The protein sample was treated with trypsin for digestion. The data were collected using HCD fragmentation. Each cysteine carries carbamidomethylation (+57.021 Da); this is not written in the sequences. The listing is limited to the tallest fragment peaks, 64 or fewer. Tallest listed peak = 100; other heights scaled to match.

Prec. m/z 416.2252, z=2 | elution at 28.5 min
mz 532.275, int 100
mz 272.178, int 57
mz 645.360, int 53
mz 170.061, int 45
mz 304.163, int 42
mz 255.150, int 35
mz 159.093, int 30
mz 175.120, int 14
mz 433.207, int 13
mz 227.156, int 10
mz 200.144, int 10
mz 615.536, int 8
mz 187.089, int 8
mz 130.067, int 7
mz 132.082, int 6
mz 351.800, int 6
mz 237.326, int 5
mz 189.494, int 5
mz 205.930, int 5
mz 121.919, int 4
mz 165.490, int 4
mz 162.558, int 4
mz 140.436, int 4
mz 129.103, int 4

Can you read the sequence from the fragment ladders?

The precursor sits at m/z 416.2252 with charge 2+, so the neutral mass is 830.436 Da.

Start at 19.018 (water plus a proton) and follow the y series from the C-terminus:
y1 175.120: +156.102 = R
y2 304.163: +129.043 = E
y3 433.207: +129.044 = E
y4 532.275: +99.068 = V
y5 645.360: +113.085 = L/I
The whole peptide (MH+) lies 186.08 above the last y ion, matching W

The peptide matched here is WIVEER; its mass is calculated as 830.429 Da. Caveat: nothing in these steps tells L from I.

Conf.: very strong, 99%
Marked peaks:
159.093,imm. W
175.120,y1+
272.178,a2+
304.163,y2+
433.207,y3+
532.275,y4+
645.360,y5+